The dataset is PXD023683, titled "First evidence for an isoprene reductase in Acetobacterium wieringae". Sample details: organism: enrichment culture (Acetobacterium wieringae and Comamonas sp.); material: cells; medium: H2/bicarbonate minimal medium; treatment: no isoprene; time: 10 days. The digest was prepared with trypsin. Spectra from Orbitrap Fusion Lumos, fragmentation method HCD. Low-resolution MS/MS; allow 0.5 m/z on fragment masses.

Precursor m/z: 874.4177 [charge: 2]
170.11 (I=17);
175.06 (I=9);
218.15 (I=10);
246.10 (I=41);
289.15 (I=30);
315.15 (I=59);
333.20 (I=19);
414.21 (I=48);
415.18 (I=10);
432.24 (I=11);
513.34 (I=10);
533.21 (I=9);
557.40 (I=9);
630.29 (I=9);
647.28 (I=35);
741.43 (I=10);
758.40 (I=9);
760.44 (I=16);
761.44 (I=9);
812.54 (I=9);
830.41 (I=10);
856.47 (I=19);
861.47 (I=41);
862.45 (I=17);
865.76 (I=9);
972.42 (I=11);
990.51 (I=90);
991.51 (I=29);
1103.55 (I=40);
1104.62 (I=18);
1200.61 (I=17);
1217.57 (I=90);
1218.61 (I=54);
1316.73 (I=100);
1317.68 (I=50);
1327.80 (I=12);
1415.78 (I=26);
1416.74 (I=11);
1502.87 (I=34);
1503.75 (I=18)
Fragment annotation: 175.06 = y1, 289.15 = y2, 533.21 = y4, 647.28 = y5, 760.44 = y6, 861.47 = y7, 990.51 = y8, 1103.55 = y9, 1217.57 = y10, 1316.73 = y11, 1415.78 = y12, 1502.87 = y13, 246.10 = b2, 333.20 = b3, 432.24 = b4, 758.40 = b7, 630.29 = y5-NH3, 972.42 = y8-H2O, 1200.61 = y10-NH3, 315.15 = b3-H2O, 414.21 = b4-H2O, 513.34 = b5-H2O, 741.43 = b7-NH3, 218.15 = a2, 865.76 = precursor-H2O 2+, 761.44 = y6 iso1, 862.45 = y7 iso1, 991.51 = y8 iso1, 1104.62 = y9 iso1, 1218.61 = y10 iso1, 1317.68 = y11 iso1, 1416.74 = y12 iso1, 1503.75 = y13 iso1
Best hit: NMSVVNIETINEDNR - 0.99
Mods: none | Chemical formula: C70H118N22O28S | Backbone bonds with an ion: 12 of 14 | Neutral mass: 1746.821 Da | Order not fixed by the main ion series: N1-M2, E12-D13